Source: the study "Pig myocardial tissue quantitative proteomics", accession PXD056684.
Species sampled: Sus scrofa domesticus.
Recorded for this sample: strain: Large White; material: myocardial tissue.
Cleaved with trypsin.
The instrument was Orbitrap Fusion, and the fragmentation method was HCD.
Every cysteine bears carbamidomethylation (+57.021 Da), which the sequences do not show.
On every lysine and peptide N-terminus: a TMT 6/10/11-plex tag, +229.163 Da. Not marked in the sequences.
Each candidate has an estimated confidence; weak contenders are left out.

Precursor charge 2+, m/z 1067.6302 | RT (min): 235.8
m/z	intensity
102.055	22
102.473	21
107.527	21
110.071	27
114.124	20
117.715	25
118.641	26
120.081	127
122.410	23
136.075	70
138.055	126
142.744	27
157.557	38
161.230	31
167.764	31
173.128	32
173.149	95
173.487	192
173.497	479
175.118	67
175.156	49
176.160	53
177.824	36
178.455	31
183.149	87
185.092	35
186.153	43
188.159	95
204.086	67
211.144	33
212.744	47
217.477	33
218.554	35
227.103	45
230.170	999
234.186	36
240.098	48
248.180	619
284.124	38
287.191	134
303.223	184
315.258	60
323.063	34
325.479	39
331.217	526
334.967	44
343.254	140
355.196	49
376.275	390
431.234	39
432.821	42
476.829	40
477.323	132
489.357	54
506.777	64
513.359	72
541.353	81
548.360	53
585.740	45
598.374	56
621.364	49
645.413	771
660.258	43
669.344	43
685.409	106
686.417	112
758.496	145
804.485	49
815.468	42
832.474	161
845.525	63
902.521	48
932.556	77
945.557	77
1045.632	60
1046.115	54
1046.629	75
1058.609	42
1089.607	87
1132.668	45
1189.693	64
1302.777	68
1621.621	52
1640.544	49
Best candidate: TPIGSFLGSLSSLPATK - almost certain, 99%
Modified residues: only the fixed ones | Explained intensity: 53% | Protein: Acetyl-CoA acetyltransferase, mitochondrial (ACAT1, A0A4X1UUQ1) | Location: 49-65
Annotation:
ion	m/z
whole tag	230.170
y4	645.413
b1	331.217
y1	376.275
a1	303.223
b6	832.474
y5	758.496
y2	477.323
imm. F	120.081
b5	685.409
b9	1089.607
b3	541.353
b7	945.557
y7	932.556
y8 13C	1046.629
a3	513.359
y11	1302.777
y10	1189.693
y6	845.525
y8	1045.632
b4	598.374
y3	548.360
PIGS internal	355.196
y16^2+	902.521
y9	1132.668
precursor-H2O^2+	1058.609